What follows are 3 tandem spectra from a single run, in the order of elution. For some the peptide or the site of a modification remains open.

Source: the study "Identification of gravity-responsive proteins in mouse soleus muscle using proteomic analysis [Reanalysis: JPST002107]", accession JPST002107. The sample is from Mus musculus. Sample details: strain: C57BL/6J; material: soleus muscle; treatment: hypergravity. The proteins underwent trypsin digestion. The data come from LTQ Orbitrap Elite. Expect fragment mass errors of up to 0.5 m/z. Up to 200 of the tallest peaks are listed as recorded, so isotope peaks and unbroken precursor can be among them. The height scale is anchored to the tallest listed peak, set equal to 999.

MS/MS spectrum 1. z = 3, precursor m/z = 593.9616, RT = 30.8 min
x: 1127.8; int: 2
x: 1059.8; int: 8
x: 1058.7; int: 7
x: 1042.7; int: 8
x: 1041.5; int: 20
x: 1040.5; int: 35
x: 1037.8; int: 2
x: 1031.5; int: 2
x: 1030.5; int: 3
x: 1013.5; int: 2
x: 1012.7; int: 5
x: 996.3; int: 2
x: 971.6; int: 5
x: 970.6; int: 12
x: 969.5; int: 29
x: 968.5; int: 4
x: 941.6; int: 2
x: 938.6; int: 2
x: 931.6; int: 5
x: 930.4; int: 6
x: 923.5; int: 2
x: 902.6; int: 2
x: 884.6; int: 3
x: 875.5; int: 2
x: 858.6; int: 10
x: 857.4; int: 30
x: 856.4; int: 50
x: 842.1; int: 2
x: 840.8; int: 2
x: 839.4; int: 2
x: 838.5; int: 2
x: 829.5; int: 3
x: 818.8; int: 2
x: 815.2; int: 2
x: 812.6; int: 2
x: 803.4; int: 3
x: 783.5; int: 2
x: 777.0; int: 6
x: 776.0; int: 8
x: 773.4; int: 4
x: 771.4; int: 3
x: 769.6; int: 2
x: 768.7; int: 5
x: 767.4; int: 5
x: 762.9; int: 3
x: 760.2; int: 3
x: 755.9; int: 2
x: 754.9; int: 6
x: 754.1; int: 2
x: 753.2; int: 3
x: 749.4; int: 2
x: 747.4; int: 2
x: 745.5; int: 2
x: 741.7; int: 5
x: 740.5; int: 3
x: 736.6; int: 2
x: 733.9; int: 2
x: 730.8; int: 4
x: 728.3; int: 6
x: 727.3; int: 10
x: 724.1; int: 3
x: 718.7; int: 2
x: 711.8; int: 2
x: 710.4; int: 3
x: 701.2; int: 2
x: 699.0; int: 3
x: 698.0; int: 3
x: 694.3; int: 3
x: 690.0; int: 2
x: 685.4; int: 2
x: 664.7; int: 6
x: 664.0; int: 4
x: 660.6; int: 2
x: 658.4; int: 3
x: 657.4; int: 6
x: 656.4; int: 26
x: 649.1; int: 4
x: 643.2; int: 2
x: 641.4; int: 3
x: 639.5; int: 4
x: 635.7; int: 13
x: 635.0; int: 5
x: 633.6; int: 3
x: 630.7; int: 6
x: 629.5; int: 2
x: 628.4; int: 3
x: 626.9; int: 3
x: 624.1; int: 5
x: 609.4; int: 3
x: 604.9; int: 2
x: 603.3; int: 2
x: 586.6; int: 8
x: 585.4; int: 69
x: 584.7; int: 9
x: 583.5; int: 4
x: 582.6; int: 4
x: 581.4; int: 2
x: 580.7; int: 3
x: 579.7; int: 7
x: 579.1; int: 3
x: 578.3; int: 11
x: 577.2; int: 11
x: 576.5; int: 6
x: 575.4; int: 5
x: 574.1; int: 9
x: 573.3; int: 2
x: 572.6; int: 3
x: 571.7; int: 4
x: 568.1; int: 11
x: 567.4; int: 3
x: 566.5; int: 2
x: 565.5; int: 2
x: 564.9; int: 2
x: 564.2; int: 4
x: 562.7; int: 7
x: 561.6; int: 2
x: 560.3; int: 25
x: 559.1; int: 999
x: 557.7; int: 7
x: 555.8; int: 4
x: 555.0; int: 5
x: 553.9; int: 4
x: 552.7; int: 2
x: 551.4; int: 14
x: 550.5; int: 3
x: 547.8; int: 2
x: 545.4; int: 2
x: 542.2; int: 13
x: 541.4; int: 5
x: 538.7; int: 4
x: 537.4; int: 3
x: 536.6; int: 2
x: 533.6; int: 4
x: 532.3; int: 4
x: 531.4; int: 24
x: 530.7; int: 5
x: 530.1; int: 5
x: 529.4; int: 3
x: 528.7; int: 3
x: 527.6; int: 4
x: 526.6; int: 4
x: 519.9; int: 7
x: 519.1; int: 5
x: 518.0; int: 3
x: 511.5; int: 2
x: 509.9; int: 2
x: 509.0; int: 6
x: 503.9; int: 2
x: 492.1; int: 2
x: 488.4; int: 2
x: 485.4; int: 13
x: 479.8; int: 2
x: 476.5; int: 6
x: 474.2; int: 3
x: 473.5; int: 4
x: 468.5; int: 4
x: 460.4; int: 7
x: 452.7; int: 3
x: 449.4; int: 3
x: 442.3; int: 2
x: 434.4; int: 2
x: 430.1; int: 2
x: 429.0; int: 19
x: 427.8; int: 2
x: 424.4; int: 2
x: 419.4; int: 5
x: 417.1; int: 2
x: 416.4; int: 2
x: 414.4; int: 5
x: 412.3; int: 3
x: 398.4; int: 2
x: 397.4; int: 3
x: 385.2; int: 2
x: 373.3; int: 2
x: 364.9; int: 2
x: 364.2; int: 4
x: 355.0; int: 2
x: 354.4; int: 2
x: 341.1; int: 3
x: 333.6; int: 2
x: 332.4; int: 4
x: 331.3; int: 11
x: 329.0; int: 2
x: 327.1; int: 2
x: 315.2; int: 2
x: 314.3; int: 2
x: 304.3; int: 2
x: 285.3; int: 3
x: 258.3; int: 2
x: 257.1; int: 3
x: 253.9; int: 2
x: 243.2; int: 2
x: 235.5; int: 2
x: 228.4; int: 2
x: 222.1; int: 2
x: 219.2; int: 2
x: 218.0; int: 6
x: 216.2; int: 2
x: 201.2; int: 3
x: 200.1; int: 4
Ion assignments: no assignments
Matches:
1. GAIGPM(ox)GPP(ox)GAGVSGPP(ox)GQK (outside chance)
2. DDQTLTHLEASEHRK (outside chance)
3. GAIGPMGP(ox)P(ox)GAGVSGPP(ox)GQK (outside chance)
4. GAIGP(ox)MGPP(ox)GAGVSGPP(ox)GQK (outside chance)

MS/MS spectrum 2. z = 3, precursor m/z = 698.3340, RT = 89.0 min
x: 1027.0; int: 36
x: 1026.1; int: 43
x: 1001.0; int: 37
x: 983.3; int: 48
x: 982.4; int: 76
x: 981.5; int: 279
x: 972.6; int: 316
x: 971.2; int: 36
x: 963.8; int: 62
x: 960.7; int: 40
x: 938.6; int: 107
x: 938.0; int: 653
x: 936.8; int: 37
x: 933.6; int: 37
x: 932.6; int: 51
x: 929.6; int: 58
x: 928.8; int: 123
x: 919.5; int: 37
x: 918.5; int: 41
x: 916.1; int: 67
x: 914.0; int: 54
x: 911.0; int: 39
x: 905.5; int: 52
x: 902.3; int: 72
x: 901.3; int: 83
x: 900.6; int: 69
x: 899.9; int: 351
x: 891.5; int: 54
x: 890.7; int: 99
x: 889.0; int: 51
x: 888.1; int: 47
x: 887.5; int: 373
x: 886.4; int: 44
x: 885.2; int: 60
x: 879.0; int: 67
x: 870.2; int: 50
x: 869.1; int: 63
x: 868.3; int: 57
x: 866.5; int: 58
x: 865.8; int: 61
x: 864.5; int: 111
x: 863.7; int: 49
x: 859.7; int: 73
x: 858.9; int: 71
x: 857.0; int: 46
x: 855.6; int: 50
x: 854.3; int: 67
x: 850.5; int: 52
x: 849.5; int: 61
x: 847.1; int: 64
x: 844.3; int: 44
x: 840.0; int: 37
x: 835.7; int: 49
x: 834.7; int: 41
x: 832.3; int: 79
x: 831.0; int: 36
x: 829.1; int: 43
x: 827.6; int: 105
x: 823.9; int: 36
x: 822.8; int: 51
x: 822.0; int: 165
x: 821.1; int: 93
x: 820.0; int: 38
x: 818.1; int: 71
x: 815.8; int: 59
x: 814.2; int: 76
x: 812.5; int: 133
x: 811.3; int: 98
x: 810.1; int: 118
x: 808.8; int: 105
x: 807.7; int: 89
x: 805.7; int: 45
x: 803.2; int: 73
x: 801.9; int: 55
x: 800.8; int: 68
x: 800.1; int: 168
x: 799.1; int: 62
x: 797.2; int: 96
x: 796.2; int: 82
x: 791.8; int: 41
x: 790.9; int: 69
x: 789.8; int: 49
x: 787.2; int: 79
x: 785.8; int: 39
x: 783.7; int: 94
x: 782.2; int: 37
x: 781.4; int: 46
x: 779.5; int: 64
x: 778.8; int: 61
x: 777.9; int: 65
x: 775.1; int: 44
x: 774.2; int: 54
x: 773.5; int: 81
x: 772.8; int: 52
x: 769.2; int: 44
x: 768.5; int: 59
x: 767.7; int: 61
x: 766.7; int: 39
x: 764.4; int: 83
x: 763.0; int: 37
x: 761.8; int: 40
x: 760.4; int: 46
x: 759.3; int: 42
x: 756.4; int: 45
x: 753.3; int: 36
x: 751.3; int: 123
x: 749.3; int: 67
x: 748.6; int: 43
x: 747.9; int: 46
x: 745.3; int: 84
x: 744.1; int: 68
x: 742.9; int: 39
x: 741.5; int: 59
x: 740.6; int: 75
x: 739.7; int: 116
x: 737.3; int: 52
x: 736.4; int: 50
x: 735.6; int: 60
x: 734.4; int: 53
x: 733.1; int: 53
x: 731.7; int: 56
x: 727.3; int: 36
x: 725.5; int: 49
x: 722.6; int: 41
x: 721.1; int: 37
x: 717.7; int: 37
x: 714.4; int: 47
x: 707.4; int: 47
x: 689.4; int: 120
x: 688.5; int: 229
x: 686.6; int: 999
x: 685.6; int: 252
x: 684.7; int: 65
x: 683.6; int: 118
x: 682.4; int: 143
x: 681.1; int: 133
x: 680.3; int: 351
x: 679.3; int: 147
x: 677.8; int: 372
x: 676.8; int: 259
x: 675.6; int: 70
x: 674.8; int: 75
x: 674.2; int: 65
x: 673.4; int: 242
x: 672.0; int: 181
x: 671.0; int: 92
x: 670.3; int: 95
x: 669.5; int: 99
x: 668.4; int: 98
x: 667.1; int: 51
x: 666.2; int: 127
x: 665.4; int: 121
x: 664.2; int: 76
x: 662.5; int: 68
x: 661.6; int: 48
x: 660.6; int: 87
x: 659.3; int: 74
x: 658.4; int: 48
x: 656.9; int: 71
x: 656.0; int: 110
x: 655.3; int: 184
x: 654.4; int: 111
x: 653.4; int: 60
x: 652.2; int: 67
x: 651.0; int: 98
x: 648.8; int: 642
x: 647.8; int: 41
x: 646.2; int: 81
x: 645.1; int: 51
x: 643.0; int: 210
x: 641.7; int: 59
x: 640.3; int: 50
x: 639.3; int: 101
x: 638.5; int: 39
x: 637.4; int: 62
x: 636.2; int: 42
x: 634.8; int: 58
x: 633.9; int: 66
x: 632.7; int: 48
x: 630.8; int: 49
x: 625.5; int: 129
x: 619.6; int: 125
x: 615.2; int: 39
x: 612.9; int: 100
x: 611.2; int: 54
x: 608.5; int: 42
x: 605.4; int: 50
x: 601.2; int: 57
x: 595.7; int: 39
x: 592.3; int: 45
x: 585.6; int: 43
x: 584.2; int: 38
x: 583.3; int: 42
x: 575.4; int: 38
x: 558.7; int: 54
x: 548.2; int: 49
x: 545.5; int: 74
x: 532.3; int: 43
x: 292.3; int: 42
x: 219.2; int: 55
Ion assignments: 219.2 (y2), 680.3 (y6), 651.0 (b11++), 764.4 (b13++), 822.0 (b14++), 887.5 (b15++), 938.0 (b16++), 981.5 (b17++), 972.6 (b17-H2O++), 864.5 (y8 or b7), 681.1 (y6 13C)
Matches:
1. (cam)-YKAISDELDHALNDMTSI (outside chance)
2. YKAISDELDH(cam)ALNDMTSI (outside chance)
3. YKAISDELD(cam)HALNDMTSI (outside chance)
4. YKAISD(cam)ELDHALNDMTSI (outside chance)
Positional isomers that this scan does not fully resolve.

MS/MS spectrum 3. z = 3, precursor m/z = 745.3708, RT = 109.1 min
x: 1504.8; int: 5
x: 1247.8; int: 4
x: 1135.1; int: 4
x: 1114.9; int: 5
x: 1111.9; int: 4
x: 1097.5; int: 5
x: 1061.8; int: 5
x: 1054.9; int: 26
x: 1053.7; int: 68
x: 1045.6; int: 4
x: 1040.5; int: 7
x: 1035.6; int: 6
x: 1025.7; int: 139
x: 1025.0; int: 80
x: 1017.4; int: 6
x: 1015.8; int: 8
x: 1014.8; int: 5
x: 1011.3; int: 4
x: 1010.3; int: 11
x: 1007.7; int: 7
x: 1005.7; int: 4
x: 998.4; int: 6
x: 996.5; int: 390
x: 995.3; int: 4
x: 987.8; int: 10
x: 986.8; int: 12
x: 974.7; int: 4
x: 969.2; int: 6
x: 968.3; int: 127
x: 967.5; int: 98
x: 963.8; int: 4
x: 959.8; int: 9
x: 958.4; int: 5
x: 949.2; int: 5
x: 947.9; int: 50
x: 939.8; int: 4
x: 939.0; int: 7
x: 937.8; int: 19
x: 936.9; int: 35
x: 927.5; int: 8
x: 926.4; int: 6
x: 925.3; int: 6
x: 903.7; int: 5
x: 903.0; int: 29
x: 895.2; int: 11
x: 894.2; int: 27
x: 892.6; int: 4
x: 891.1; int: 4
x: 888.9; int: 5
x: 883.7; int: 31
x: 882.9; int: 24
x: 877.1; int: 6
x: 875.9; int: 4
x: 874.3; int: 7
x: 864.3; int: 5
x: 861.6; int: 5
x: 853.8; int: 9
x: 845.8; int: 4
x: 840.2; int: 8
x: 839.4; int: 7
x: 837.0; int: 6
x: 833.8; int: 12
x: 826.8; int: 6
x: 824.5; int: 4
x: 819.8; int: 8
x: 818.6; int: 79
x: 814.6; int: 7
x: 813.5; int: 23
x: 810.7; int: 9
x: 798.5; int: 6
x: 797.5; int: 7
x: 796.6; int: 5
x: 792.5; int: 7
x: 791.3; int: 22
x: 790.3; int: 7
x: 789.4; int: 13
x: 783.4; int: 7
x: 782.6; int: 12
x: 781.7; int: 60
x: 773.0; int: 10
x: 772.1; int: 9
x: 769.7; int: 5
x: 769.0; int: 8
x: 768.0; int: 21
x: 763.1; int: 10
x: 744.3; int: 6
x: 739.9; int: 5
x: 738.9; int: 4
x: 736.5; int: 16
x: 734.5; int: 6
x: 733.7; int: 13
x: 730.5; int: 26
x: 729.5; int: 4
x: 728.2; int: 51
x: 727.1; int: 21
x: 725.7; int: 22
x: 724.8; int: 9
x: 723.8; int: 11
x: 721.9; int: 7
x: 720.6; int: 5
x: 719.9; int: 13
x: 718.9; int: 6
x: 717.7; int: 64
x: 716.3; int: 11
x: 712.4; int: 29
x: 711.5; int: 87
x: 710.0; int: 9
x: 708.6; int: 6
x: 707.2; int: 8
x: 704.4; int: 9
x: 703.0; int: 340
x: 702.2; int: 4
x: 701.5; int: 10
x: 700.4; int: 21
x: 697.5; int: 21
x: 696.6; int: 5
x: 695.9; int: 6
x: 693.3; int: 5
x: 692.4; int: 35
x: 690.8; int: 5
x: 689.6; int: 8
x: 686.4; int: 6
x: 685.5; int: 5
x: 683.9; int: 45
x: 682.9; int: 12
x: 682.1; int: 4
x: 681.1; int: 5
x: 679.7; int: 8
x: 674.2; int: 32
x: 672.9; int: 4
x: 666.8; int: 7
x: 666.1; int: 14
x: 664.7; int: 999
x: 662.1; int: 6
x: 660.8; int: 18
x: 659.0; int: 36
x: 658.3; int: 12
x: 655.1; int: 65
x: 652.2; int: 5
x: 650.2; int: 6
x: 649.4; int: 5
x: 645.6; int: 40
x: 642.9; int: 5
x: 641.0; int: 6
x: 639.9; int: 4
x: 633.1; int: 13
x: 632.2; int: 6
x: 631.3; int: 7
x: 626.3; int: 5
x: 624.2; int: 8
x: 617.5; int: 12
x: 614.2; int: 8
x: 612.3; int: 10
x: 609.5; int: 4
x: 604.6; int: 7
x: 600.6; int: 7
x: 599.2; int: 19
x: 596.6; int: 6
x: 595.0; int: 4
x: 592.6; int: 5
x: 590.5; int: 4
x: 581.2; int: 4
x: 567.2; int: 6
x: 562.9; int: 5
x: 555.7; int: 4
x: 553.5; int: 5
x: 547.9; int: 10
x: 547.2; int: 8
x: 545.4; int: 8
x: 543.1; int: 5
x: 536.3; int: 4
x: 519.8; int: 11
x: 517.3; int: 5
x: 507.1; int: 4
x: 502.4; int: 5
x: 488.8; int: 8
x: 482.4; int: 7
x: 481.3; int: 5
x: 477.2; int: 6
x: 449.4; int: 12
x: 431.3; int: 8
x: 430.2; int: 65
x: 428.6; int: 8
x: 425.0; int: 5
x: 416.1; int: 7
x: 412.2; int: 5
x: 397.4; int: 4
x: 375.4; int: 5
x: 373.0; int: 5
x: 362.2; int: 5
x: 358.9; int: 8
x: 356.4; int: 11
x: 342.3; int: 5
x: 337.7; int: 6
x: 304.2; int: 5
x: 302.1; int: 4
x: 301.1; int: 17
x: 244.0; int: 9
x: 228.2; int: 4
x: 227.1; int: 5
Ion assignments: 430.2 (y4), 692.4 (y6), 791.3 (y7), 655.1 (y11++), 711.5 (y12++), 768.0 (y13++), 818.6 (y14++), 882.9 (y15++), 996.5 (y17++), 664.7 (y17+++), 1053.7 (y18++), 703.0 (y18+++), 700.4 (b7), 813.5 (b8), 903.0 (b16++), 674.2 (y6-H2O), 431.3 (y4 13C), 693.3 (y6 13C), 701.5 (b7 13C), 792.5 (y7 13C), 814.6 (b8 13C)
Matches:
1. GADPEETILNAFK(cam)VFDPEGK (favoured)